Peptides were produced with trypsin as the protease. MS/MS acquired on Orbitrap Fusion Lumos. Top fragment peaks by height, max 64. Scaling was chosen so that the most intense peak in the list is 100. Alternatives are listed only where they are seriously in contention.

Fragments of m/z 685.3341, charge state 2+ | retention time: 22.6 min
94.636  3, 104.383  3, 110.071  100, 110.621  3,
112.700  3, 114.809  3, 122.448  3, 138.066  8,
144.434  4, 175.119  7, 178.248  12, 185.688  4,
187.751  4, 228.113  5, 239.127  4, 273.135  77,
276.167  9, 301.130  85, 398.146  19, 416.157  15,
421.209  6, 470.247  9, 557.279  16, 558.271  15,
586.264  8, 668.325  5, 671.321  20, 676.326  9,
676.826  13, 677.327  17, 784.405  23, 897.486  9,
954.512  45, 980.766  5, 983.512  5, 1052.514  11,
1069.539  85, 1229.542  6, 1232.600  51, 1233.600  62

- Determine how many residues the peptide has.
  The peptide is 12 residues long.

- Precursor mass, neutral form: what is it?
  M = (m/z − 1.00728) × 2 = 1368.654 Da.

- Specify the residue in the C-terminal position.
  R (arginine).

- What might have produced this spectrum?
  HYDGLLNSGHTR
Match confidence: 99%

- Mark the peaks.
  y1: 175.12
y2: 276.17
y4: 470.25
y5: 557.28
y6: 671.32
y7: 784.41
y8: 897.49
y9: 954.51
y10: 1069.54
y11: 1232.60
b2: 301.13
b3: 416.16
b5: 586.26
y10-NH3: 1052.51
b3-H2O: 398.15
a2: 273.14
a5: 558.27
parent-H2O^2+: 676.33
parent-NH3^2+: 676.83
imm(H): 110.07
parent-NH3^2+ isotope: 677.33
y11 isotope: 1233.60

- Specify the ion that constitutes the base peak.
  Peak m/z 110.071 -> imm(H): the immonium ion of histidine.

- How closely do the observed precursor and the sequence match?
  Compared with the calculated m/z (685.3340), the error amounts to +0.1 ppm.

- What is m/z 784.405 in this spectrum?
  The peak at m/z 784.405 is y7: the last 7 residues (LNSGHTR), charge 1+.